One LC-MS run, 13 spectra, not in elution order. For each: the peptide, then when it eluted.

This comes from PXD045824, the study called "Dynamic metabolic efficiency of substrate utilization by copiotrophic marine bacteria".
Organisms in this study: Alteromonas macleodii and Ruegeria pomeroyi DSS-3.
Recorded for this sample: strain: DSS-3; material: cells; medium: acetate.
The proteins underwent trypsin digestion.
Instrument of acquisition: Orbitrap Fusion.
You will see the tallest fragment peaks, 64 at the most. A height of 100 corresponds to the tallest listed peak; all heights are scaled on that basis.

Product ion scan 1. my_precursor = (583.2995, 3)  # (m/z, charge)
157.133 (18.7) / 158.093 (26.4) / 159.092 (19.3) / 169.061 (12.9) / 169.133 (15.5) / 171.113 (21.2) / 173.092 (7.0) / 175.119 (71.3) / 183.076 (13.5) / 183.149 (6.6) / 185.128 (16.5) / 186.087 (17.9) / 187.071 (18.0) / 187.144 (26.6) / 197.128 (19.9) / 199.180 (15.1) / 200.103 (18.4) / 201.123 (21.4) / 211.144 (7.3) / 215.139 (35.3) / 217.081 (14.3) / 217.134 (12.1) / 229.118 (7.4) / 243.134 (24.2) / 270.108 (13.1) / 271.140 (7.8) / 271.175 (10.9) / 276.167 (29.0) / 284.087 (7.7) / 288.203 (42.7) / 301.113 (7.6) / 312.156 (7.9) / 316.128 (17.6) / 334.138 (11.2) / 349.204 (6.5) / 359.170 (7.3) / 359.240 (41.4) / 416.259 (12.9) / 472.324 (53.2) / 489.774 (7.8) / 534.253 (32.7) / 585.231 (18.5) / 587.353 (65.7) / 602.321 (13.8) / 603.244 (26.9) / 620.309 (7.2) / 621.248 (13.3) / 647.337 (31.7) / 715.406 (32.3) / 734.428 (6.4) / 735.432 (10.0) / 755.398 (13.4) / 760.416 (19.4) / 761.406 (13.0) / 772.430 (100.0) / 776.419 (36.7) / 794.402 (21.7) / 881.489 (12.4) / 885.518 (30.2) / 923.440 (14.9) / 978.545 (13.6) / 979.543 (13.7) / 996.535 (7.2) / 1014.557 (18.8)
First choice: EGFADTIELGQDIALR [99%]
Explained peaks: internal IA-CO = 157.13 | y1-NH3 = 158.09 | b2-H2O = 169.06 | internal LG = 171.11 | y1 = 175.12 | internal IA = 185.13 | internal GQ = 186.09 | b2 = 187.07 | internal TI-CO = 187.14 | internal TI-H2O = 197.13 | internal DI-CO = 201.12 | internal TI = 215.14 | internal DT = 217.08 | internal DI = 229.12 | internal IE = 243.13 | y2-NH3 = 271.18 | y2 = 288.20 | internal GQD = 301.11 | b3-H2O = 316.13 | b3 = 334.14 | y6-H2O 2+ = 349.20 | y3 = 359.24 | y4 = 472.32 | y5 = 587.35 | b6-H2O = 603.24 | b6 = 621.25 | y6 = 715.41 | y7-NH3 = 755.40 | y7 = 772.43 | y8 = 885.52 | y9 = 1014.56
Eluted at 117.4 min

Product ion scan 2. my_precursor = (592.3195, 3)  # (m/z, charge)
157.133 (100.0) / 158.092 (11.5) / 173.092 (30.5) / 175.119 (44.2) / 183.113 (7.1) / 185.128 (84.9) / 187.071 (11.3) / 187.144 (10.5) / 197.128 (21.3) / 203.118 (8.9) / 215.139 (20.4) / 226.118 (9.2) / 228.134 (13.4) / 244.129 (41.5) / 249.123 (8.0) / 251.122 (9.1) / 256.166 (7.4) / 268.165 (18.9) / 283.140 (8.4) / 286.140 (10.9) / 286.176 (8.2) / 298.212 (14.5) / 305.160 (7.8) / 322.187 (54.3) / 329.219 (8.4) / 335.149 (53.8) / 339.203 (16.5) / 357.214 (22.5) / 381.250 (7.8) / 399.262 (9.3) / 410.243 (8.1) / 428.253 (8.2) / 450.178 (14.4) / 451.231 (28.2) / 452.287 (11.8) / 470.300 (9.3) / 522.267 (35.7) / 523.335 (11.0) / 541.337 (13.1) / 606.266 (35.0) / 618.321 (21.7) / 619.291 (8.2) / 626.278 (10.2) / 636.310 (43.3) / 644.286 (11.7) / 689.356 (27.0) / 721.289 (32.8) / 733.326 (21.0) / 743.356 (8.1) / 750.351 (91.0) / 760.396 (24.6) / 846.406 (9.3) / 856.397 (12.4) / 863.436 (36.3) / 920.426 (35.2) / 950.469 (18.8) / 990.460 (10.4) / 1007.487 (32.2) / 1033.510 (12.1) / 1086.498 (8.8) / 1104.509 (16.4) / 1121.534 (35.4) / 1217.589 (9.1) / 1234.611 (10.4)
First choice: ALLTAALNGSLNNAEFR [99%]
Explained peaks: a2 = 157.13 | y1-NH3 = 158.09 | y1 = 175.12 | b2 = 185.13 | internal LT-CO = 187.14 | internal LT-H2O = 197.13 | internal LT = 215.14 | y3 2+ = 226.12 | internal LN = 228.13 | internal AAL = 256.17 | internal LTA-H2O = 268.17 | internal LTA = 286.18 | b3 = 298.21 | y2-NH3 = 305.16 | y2 = 322.19 | internal LTAA = 357.21 | b4-H2O = 381.25 | b4 = 399.26 | y3 = 451.23 | b5-H2O = 452.29 | b5 = 470.30 | y4 = 522.27 | b6 = 541.34 | y5 = 636.31 | y6-NH3 = 733.33 | y6 = 750.35 | y7-NH3 = 846.41 | y7 = 863.44 | y8 = 950.47 | y9-NH3 = 990.46 | y9 = 1007.49 | y10-NH3 = 1104.51 | y10 = 1121.53 | y11-NH3 = 1217.59 | y11 = 1234.61
Probable co-eluting peptide: TAADVDAVIC(+57.02)AASNLER, 3+, precursor 592.62. Ions: b2 = 173.09 | b3 = 244.13 | y5 = 618.32 | b7 = 644.29 | y6 = 689.36 | b8 = 743.36 | y7 = 760.40 | y8 = 920.43 | y9 = 1033.51
Eluted at 111.6 min

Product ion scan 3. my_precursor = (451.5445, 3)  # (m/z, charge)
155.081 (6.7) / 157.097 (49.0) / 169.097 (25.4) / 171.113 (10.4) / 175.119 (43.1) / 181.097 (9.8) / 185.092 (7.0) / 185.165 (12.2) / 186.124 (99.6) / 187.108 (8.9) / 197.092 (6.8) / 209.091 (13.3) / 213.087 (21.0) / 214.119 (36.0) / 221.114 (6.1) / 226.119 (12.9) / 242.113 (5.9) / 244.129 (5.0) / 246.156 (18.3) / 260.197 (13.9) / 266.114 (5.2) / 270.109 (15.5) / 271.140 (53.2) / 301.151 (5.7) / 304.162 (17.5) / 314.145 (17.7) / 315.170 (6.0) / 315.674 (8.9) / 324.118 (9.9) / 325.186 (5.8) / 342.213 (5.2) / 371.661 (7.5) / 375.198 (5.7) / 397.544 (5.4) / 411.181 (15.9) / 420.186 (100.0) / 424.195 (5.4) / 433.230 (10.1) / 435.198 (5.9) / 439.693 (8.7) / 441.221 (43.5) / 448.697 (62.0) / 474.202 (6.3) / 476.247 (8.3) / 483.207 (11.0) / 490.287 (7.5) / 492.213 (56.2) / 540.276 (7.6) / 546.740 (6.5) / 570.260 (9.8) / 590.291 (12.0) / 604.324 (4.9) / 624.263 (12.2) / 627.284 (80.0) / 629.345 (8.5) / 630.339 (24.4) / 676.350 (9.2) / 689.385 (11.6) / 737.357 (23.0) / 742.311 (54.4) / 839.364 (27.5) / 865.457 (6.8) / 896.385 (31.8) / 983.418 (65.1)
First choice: GVNVSGPDGEHER [99%]
Explained peaks: internal GP = 155.08 | b2 = 157.10 | internal VS-H2O = 169.10 | y1 = 175.12 | internal PD-CO = 185.09 | internal VN-CO = 186.12 | internal VS = 187.11 | internal PD = 213.09 | internal VN = 214.12 | y3 2+ = 221.11 | internal VSG-H2O = 226.12 | internal SGP = 242.11 | internal VSG = 244.13 | internal GPD = 270.11 | b3 = 271.14 | internal NVS = 301.15 | y2 = 304.16 | y5 2+ = 314.15 | y6 2+ = 371.66 | y7-H2O 2+ = 411.18 | y7 2+ = 420.19 | y3-NH3 = 424.20 | y8-H2O 2+ = 439.69 | y3 = 441.22 | y8 2+ = 448.70 | y9-H2O 2+ = 483.21 | y9 2+ = 492.21 | y4 = 570.26 | y5 = 627.28 | y6 = 742.31 | y7 = 839.36 | y8 = 896.39 | y9 = 983.42
Eluted at 37.9 min

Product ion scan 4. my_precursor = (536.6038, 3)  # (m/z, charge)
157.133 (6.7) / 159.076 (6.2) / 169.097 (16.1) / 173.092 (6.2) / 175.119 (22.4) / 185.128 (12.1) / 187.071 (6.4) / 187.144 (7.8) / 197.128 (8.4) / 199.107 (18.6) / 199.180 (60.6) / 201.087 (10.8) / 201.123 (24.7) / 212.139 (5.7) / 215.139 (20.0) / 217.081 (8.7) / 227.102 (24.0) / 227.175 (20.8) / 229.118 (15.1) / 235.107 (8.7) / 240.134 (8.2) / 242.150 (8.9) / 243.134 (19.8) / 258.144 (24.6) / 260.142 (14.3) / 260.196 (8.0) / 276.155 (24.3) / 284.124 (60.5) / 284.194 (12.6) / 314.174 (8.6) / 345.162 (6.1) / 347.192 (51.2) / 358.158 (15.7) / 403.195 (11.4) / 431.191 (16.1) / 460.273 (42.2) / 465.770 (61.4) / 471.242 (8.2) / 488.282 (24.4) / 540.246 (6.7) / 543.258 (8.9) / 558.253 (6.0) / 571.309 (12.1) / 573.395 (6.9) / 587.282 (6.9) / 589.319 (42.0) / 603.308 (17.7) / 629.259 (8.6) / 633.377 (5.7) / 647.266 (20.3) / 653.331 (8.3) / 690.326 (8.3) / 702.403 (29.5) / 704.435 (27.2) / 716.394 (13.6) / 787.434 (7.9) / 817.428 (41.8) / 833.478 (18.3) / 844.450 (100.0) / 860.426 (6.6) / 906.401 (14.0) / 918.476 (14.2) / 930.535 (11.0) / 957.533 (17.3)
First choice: MKPADFTDLEIAEK [99%]
Explained peaks: y2-H2O = 258.14 | b2 = 260.14 | y2 = 276.16 | internal PAD = 284.12 | y3 = 347.19 | internal DLE = 358.16 | internal PADF = 431.19 | y4 = 460.27 | internal DLEI = 471.24 | b5 = 543.26 | y5-H2O = 571.31 | y5 = 589.32 | internal PADFTD = 647.27 | b6 = 690.33 | y6 = 702.40 | y7 = 817.43 | b8 = 906.40 | y8 = 918.48
Probable co-eluting peptide: ILGALDLAER, 2+, precursor 535.81. Ions: y1 = 175.12 | b2 = 227.18 | b3 = 284.19 | y4 = 488.28 | y5 = 603.31 | y6 = 716.39 | y7 = 787.43 | y8 = 844.45 | y9 = 957.53
Eluted at 91.0 min

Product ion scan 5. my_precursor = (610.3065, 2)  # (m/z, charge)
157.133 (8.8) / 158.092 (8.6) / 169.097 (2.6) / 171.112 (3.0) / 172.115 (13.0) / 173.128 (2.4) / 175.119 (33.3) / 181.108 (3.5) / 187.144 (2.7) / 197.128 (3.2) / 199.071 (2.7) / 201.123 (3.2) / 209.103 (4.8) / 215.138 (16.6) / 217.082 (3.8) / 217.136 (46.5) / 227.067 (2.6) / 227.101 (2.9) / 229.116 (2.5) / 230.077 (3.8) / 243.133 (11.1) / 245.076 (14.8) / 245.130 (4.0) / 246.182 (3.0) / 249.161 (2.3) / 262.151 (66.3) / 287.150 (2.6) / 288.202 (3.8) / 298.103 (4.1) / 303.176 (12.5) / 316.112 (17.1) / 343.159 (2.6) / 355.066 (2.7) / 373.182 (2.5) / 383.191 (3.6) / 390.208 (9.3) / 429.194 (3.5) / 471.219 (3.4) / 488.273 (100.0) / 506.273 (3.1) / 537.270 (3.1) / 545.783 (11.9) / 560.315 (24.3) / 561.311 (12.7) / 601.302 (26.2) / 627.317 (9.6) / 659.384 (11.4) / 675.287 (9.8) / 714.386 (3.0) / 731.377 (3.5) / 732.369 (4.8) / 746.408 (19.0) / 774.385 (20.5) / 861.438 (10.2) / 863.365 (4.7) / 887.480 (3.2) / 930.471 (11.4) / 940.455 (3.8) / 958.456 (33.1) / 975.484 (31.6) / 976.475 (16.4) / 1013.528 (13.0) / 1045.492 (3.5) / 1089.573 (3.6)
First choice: EDALFRPESR [99%]
Explained peaks: y1-NH3 = 158.09 | y1 = 175.12 | a2 = 217.08 | b2-H2O = 227.07 | internal PE = 227.10 | b2 = 245.08 | y2 = 262.15 | b3-H2O = 298.10 | b3 = 316.11 | y3-H2O = 373.18 | b4 = 429.19 | y4-NH3 = 471.22 | y8 2+ = 488.27 | y9-NH3 2+ = 537.27 | y9 2+ = 545.78 | p-H2O 2+ = 601.30 | y5-NH3 = 627.32 | b6 = 732.37 | y6-NH3 = 774.39 | y7-NH3 = 887.48 | a8 = 930.47 | b8-H2O = 940.46 | b8 = 958.46 | b9 = 1045.49
Eluted at 58.0 min

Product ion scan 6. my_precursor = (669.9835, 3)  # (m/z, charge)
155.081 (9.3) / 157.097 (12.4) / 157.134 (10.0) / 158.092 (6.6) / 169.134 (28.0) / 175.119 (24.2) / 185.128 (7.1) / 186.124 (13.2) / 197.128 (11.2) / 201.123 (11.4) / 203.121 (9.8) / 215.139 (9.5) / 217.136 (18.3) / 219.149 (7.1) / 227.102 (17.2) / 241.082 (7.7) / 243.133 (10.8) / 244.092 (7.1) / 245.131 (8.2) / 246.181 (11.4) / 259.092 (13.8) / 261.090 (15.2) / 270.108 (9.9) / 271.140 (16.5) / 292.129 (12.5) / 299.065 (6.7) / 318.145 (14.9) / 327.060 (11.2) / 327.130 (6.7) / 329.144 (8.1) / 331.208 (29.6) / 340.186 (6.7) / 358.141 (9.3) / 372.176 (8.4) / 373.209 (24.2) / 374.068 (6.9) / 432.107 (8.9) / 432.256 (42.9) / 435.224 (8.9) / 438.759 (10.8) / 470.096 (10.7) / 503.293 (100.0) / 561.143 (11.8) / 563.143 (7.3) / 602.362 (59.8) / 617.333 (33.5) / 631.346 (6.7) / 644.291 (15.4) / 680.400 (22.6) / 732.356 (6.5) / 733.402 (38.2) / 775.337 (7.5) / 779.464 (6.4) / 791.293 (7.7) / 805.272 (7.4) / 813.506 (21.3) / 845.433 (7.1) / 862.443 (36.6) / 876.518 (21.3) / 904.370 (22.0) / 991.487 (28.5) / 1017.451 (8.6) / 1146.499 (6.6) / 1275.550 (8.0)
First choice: LSDQAEMEIEEMVATGVR [99%]
Explained peaks: internal GV = 157.10 | y1-NH3 = 158.09 | y1 = 175.12 | b2 = 201.12 | internal EI-CO = 215.14 | internal EE-H2O = 241.08 | internal EI = 243.13 | internal DQ = 244.09 | internal EE = 259.09 | internal EM = 261.09 | internal QAE = 329.14 | y3 = 331.21 | internal EIE = 372.18 | y4 = 432.26 | y5 = 503.29 | y6 = 602.36 | b6 = 644.29 | y7 = 733.40 | y8 = 862.44 | b8 = 904.37 | y9 = 991.49 | b9 = 1017.45 | b10 = 1146.50 | b11 = 1275.55
Eluted at 122.4 min

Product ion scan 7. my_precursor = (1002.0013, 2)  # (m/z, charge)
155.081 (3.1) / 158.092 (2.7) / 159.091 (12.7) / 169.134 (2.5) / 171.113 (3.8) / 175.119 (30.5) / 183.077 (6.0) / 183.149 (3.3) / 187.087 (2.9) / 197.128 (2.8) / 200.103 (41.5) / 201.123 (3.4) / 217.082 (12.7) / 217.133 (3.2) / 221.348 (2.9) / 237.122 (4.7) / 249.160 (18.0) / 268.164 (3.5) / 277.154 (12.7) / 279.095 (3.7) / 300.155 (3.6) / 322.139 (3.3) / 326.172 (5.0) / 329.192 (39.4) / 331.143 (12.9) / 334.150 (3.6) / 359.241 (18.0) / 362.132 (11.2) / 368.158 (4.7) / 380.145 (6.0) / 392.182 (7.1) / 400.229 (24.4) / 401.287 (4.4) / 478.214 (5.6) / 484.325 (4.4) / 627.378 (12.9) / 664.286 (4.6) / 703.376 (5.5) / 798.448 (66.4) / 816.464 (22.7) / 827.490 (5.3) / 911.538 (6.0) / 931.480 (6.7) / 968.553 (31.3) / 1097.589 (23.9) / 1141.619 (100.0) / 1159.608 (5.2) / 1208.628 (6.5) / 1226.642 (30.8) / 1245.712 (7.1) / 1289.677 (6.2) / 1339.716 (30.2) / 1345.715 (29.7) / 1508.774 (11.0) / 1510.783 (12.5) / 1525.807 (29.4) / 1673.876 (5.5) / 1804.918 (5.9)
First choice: AQMFWLEEGLPTSLAPGR [99%]
Explained peaks: internal PG = 155.08 | y1-NH3 = 158.09 | Imm-W = 159.09 | internal GL = 171.11 | y1 = 175.12 | b2-NH3 = 183.08 | b2 = 200.10 | internal SL = 201.12 | internal GLP = 268.16 | internal EGL = 300.16 | y3 = 329.19 | b3 = 331.14 | y4 = 400.23 | b4 = 478.21 | b5 = 664.29 | y8 = 798.45 | y9 = 911.54 | y10 = 968.55 | y11 = 1097.59 | y12-H2O = 1208.63 | y12 = 1226.64 | y13 = 1339.72 | y14-NH3 = 1508.77 | y14 = 1525.81
Probable co-eluting peptide: LYDTYGFPLDLTQDALR, 2+, precursor 1001.00. Ions: b2 = 277.15 | y3 = 359.24 | b3 = 392.18 | y6 = 703.38 | y8 = 931.48 | y10 = 1141.62 | y12 = 1345.72
Eluted at 128.1 min

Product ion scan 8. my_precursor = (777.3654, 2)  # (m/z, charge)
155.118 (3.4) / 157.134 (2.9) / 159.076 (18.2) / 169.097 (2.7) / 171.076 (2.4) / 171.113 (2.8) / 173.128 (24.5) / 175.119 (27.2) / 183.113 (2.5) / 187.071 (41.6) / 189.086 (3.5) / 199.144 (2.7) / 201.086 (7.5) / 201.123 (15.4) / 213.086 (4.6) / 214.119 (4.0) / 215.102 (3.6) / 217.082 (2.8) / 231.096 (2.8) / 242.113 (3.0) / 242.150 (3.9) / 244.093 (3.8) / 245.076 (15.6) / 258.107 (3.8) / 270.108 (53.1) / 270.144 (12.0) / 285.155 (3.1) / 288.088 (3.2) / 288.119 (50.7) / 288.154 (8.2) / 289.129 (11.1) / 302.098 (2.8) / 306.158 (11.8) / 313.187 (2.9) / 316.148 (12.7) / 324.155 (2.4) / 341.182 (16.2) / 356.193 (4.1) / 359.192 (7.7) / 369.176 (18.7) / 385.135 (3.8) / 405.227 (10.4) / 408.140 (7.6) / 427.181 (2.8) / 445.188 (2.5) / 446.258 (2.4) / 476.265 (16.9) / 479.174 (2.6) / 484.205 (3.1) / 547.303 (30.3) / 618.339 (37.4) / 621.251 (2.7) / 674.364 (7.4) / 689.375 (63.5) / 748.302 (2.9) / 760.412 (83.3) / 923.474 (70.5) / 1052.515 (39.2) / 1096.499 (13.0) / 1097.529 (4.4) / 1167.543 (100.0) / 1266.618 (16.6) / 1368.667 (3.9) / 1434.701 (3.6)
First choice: GETVDEYAAAAAVMR [99%]
Explained peaks: a2 = 159.08 | internal AV = 171.11 | internal TV-CO = 173.13 | y1 = 175.12 | internal TV-H2O = 183.11 | b2 = 187.07 | internal TV = 201.12 | internal ET-H2O = 213.09 | internal AAA = 214.12 | internal VD = 215.10 | internal DE-CO = 217.08 | internal ET = 231.10 | internal AAV = 242.15 | internal DE = 245.08 | b3-H2O = 270.11 | internal AAAA = 285.16 | b3 = 288.12 | y2 = 306.16 | internal AAAV = 313.19 | internal TVD = 316.15 | b4-H2O = 369.18 | y3 = 405.23 | internal DEY = 408.14 | y4 = 476.27 | internal DEYA = 479.17 | b5-H2O = 484.21 | y5 = 547.30 | y6 = 618.34 | y7 = 689.38 | y8 = 760.41 | y9 = 923.47 | y10 = 1052.52 | y11 = 1167.54 | y12 = 1266.62
Eluted at 91.4 min

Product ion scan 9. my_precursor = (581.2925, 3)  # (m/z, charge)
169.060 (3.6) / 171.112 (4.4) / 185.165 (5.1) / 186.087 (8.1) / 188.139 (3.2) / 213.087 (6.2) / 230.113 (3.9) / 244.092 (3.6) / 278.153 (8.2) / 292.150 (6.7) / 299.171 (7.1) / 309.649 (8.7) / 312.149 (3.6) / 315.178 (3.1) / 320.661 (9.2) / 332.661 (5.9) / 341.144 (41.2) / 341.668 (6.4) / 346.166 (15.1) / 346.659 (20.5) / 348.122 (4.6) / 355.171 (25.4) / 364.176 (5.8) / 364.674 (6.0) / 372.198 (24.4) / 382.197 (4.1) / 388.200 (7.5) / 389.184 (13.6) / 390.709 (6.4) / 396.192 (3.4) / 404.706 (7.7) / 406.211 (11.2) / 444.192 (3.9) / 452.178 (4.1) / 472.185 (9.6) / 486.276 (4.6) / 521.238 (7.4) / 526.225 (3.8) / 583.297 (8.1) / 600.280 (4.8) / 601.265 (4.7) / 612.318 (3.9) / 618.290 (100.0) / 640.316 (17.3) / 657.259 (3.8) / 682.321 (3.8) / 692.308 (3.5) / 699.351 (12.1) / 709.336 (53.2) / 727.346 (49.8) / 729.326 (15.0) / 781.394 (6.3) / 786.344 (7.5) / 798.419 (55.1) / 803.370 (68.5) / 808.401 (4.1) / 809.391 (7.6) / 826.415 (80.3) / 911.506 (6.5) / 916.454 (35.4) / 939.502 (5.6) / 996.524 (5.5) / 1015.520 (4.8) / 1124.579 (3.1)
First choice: RGTGPNGSVIGQPDQMK [99%]
Explained peaks: internal IG = 171.11 | internal GQ = 186.09 | internal PD = 213.09 | internal DQ = 244.09 | y2 = 278.15 | b6 2+ = 292.15 | internal IGQ = 299.17 | y5 2+ = 309.65 | b7-NH3 2+ = 312.15 | b3 = 315.18 | b7 2+ = 320.66 | internal QPD = 341.14 | b4-NH3 = 355.17 | b8 2+ = 364.18 | y6-H2O 2+ = 364.67 | b4 = 372.20 | y3-H2O = 388.20 | y3-NH3 = 389.18 | b9-H2O 2+ = 404.71 | y3 = 406.21 | internal PDQM = 472.19 | y4 = 521.24 | b6 = 583.30 | y5-H2O = 600.28 | y5-NH3 = 601.27 | a7 = 612.32 | y5 = 618.29 | b7 = 640.32 | a8 = 699.35 | b8-H2O = 709.34 | b8 = 727.35 | y6-NH3 = 729.33 | y7-NH3 = 786.34 | a9 = 798.42 | y7 = 803.37 | b9-H2O = 808.40 | b9-NH3 = 809.39 | b9 = 826.42 | a10 = 911.51 | y8 = 916.45 | b10 = 939.50 | b11 = 996.52 | y9 = 1015.52 | b12 = 1124.58
Eluted at 53.3 min

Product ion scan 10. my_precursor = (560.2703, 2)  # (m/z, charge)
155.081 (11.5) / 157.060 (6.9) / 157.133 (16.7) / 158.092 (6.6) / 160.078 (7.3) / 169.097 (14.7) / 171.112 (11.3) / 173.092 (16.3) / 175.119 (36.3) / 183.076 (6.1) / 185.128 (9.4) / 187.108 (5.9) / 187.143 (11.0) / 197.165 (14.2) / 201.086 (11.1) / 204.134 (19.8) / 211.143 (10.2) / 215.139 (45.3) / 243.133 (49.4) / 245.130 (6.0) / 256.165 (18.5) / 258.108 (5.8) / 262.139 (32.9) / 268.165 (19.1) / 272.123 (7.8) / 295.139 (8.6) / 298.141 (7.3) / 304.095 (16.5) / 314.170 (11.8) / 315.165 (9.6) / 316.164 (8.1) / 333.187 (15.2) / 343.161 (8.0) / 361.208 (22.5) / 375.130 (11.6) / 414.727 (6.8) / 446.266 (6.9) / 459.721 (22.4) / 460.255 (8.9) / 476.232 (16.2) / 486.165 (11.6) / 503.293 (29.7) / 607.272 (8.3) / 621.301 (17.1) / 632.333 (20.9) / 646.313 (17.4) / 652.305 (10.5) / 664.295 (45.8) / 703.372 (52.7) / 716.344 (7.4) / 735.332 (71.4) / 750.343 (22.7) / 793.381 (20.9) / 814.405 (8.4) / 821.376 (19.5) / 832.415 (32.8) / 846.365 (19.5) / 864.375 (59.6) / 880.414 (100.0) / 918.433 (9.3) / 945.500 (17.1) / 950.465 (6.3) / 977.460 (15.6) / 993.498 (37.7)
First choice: AAIEAGMDVDK [99%]
Explained peaks: b3 = 256.17 | internal EAG = 258.11 | y2 = 262.14 | y5-H2O 2+ = 295.14 | internal GMD = 304.10 | internal AIE = 314.17 | y3 = 361.21 | internal AGMD = 375.13 | y4 = 476.23 | y5 = 607.27 | y6 = 664.30 | y7 = 735.33 | y8-H2O = 846.37 | y8 = 864.38 | y9 = 977.46
Probable co-eluting peptide: ATLEAEGIGTR, 2+, precursor 559.29. Ions: b2 = 173.09 | y1 = 175.12 | y3 = 333.19 | y5 = 503.29 | y6 = 632.33 | y7 = 703.37 | y8 = 832.42 | y9 = 945.50
Eluted at 58.4 min

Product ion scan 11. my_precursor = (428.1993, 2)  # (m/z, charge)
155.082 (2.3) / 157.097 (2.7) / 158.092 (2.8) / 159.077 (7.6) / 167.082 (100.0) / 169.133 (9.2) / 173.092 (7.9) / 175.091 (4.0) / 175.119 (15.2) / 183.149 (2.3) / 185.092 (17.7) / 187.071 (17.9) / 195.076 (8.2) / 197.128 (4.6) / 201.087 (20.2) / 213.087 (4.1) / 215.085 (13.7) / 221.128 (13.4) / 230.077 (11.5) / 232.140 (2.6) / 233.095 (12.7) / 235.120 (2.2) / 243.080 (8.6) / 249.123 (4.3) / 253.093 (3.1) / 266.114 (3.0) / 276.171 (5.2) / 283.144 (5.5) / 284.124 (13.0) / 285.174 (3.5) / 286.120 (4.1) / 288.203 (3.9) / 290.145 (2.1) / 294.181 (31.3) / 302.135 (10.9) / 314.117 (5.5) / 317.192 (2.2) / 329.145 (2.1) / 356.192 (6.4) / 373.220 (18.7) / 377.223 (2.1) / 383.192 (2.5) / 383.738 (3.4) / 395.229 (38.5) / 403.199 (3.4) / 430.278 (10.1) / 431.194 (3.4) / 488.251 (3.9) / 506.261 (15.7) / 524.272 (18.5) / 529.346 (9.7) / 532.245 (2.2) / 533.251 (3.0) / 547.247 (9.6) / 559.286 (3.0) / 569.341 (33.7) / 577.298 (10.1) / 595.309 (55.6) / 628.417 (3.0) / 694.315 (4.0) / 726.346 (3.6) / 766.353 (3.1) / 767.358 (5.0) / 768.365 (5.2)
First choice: EMAETFK [99%]
Explained peaks: a2 = 233.10 | b2-H2O = 243.08 | y2-H2O = 276.17 | internal AET-H2O = 284.12 | y2 = 294.18 | internal AET = 302.14 | b3-H2O = 314.12 | y3 = 395.23 | y4-H2O = 506.26 | y4 = 524.27 | y5-H2O = 577.30 | y5 = 595.31 | y6 = 726.35
Eluted at 47.3 min

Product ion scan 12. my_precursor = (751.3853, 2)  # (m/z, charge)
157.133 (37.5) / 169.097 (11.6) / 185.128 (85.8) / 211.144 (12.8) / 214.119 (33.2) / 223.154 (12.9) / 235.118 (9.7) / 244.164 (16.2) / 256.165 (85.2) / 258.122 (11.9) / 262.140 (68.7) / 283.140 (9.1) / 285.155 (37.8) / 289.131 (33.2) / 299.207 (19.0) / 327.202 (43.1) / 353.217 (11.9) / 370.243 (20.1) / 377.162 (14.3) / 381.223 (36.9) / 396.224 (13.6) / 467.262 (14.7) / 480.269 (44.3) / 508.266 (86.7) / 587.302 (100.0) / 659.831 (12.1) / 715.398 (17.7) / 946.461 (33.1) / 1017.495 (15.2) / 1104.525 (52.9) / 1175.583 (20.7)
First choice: LAAAASAAC(+57.02)KPIDDK [99%]
Explained peaks: a2 = 157.13 | b2 = 185.13 | internal PI = 211.14 | internal AAA = 214.12 | b3 = 256.17 | y2 = 262.14 | internal AAAA = 285.16 | internal C(+57.02)K = 289.13 | a4 = 299.21 | b4 = 327.20 | y3 = 377.16 | b6-H2O = 467.26 | y5 = 587.30 | y6 = 715.40 | y8 = 946.46 | y9 = 1017.50 | y10 = 1104.53 | y11 = 1175.58
Eluted at 47.0 min

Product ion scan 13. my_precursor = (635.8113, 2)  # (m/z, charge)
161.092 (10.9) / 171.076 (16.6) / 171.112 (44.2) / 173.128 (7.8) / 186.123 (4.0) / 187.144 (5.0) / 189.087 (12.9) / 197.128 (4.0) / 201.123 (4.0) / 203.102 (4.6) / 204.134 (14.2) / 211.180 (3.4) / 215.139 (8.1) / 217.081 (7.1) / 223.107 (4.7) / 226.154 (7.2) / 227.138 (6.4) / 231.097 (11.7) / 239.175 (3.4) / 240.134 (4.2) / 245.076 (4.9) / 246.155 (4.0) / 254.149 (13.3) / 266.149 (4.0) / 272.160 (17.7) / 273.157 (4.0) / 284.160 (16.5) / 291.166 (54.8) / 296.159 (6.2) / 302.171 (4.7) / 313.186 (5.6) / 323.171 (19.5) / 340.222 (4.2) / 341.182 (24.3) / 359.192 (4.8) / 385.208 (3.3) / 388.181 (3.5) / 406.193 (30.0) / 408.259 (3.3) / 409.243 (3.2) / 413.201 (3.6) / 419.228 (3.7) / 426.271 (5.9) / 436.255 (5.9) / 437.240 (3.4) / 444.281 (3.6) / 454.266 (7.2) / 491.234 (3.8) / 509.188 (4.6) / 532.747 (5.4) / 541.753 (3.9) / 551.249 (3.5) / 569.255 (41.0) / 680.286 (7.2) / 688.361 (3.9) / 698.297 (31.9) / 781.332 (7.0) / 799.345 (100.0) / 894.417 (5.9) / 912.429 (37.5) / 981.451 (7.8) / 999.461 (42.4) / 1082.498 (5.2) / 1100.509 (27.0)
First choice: GLTSLTEYDSGK [99%]
Explained peaks: internal TS-CO = 161.09 | internal TS-H2O = 171.08 | b2 = 171.11 | internal SL-CO = 173.13 | y2-H2O = 186.12 | internal LT-CO = 187.14 | internal TS = 189.09 | internal LT-H2O = 197.13 | internal SL = 201.12 | internal TE-CO = 203.10 | y2 = 204.13 | internal LT = 215.14 | internal TE = 231.10 | b3-H2O = 254.15 | b3 = 272.16 | y3-H2O = 273.16 | internal LTS-H2O = 284.16 | y3 = 291.17 | internal LTS = 302.17 | b4-H2O = 341.18 | b4 = 359.19 | y4-H2O = 388.18 | y4 = 406.19 | b5-H2O = 454.27 | y9-H2O 2+ = 491.23 | internal TEYD = 509.19 | y10-H2O 2+ = 541.75 | y5-H2O = 551.25 | y5 = 569.26 | y6-H2O = 680.29 | y6 = 698.30 | y7-H2O = 781.33 | y7 = 799.35 | y8-H2O = 894.42 | y8 = 912.43 | y9-H2O = 981.45 | y9 = 999.46 | y10-H2O = 1082.50 | y10 = 1100.51
Eluted at 73.3 min